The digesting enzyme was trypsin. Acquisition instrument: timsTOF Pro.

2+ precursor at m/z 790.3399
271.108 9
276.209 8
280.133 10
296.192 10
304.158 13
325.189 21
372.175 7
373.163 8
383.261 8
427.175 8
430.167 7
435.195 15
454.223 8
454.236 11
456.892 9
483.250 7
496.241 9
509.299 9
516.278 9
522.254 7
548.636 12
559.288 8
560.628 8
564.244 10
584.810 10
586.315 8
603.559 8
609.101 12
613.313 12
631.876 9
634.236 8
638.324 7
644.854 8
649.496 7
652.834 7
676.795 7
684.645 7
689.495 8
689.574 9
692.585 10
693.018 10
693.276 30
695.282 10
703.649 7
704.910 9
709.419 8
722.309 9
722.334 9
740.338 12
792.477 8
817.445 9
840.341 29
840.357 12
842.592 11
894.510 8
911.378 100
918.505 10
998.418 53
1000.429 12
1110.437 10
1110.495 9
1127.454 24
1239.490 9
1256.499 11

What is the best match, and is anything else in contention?
[Gln->pyro-Glu]-QVLEESAFEEMER (99%)

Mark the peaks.
m/z 296.192: a3
m/z 304.158: y2
m/z 372.175: internal LEE
m/z 435.195: y3
m/z 564.244: y4
m/z 676.795: y11-NH3^2
m/z 693.276: y5
m/z 722.334: b7-H2O
m/z 740.338: b7
m/z 840.357: y6
m/z 911.378: y7
m/z 998.418: y8
m/z 1110.437: y9-NH3
m/z 1127.454: y9
m/z 1239.490: y10-NH3
m/z 1256.499: y10